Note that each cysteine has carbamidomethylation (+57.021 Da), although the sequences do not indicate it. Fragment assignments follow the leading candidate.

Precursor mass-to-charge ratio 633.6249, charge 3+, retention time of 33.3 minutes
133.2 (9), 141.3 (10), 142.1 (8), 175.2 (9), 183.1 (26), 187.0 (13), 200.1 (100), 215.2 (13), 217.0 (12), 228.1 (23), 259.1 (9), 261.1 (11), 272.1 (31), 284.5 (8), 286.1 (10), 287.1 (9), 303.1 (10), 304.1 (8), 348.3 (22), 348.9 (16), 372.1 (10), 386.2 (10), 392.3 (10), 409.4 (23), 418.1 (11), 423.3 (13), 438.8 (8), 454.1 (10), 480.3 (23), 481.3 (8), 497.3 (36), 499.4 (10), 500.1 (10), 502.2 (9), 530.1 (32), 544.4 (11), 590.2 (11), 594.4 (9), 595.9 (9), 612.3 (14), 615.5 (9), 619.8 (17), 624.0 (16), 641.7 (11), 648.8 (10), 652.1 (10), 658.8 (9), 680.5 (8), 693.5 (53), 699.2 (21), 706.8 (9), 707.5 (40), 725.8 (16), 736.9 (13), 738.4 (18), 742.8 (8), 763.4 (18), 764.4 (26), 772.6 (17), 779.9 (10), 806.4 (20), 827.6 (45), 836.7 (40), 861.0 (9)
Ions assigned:
  175.2 y1+
  200.1 a2+
  228.1 b2+
  272.1 y2+
  409.4 y3+
  480.3 y4+
  481.3 y4+ 13C
  619.8 y11++
  693.5 y6+
  699.2 y13++
  806.4 y7+
  827.6 y15-H2O++
  836.7 y15++
Proposed peptide: NIDCTGCGNTLNVAHPR - 99%
Monoisotopic mass: 1897.8523 Da
Error: +0.3 ppm
Share of listed intensity explained: 38%
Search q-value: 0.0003
Protein match: Glycogen debranching enzyme GlgX (BK022_06125, A0A1S1P6W5)
Location: 304-320
Protein's organism: Methylorubrum extorquens
Precursor neutral mass: 1897.853 Da
Residues whose order the peaks leave open: N1-I2, D3-C4, T5-G6, C7-T10, N12-V13

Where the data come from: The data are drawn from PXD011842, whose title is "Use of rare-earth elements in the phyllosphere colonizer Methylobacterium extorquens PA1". The sample was obtained from Methylorubrum extorquens PA1. Sample details: strain: PA1; material: bacterial cells. Cleaved with trypsin. Acquired on Orbitrap Fusion with HCD. MS2 resolution: low (0.5 m/z tolerance).